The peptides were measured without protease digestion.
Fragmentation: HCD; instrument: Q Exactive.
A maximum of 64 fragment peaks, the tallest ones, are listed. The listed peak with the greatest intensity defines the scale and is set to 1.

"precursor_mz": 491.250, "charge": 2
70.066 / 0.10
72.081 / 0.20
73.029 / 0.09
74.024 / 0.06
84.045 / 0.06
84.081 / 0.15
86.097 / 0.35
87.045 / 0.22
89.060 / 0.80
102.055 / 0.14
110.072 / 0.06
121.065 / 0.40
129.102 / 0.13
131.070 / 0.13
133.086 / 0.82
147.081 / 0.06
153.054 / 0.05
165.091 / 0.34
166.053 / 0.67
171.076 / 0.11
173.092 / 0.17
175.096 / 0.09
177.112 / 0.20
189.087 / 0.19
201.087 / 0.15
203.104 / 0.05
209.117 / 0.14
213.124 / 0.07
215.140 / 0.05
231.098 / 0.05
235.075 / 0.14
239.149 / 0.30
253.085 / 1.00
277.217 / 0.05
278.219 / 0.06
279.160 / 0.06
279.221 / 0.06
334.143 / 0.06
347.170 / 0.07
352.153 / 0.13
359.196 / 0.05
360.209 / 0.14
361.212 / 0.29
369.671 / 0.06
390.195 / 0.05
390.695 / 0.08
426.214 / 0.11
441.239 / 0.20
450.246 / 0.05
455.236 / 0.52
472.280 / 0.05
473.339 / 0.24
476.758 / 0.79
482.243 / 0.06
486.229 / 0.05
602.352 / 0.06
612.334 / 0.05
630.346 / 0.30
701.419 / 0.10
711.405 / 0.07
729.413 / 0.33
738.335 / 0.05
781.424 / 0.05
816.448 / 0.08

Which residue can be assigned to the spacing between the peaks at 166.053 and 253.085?
The spacing of 87.032 matches serine (S), whose residue mass is 87.032.

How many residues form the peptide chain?
It contains 9 residues.

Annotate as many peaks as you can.
166.053 [y1 +M(+15.99)] | 253.085 [y2 +S] | 352.153 [y3 +V] | 359.196 [b3 +KET] | 630.346 [b6 +TGI] | 729.413 [b7 +V] | 816.448 [b8 +S] | 189.087 [y2-64] | 235.075 [y2-18] | 334.143 [y3-18] | 612.334 [b6-18] | 711.405 [b7-18] | 602.352 [a6] | 701.419 [a7] | 482.243 [prec-18^2+] | 72.081 [imm. V] | 84.045 [imm. E-18] | 84.081 [imm. K-17] | 86.097 [imm. L/I] | 102.055 [imm. E]

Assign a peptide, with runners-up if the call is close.
KETTGIVSM(+15.99) - 0.99

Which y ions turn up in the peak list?
y1, y2 and y3.